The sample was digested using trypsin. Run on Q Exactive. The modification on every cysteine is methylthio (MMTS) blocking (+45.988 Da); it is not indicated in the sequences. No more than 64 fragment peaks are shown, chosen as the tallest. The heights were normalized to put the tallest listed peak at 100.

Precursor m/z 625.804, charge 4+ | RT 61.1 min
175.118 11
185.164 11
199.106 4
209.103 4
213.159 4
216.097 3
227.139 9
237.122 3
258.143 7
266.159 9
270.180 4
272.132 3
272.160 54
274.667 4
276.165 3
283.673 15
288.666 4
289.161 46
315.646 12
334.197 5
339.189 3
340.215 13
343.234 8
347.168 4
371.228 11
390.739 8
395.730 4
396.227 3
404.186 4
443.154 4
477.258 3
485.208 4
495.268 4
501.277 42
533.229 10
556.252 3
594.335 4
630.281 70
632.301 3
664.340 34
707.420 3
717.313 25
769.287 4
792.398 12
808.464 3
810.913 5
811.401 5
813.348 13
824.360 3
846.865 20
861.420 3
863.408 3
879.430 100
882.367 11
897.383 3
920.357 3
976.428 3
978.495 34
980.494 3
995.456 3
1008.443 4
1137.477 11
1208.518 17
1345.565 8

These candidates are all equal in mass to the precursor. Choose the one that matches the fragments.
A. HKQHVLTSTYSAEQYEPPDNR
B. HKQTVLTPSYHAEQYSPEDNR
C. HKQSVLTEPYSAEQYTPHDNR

Choice B (HKQTVLTPSYHAEQYSPEDNR). The b and y ion matches total 4 for A, 19 for B and 5 for C.

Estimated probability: 0.99
Annotated peaks:
ion	m/z
y1	175.118
b2	266.159
y2-NH3	272.132
b5-H2O 2+	288.666
y2	289.161
y5 2+	315.646
b7-H2O 2+	395.730
b7-NH3 2+	396.227
y3	404.186
b4-H2O	477.258
b4	495.268
y4	533.229
internal PSYHA	556.252
b5	594.335
y5	630.281
b6	707.420
y6	717.313
b7	808.464
b14 2+	810.913
y14 2+	846.865
y15 2+	897.383
y8	1008.443
y9	1137.477
y10	1208.518
y11	1345.565
Looks chimeric with: TGLVSQYPQTR (2+, m/z 625.33): b3 272.160, y2 276.165, b4 371.228, y4 501.277, y5 664.340, y6 792.398, y7 879.430, y8 978.495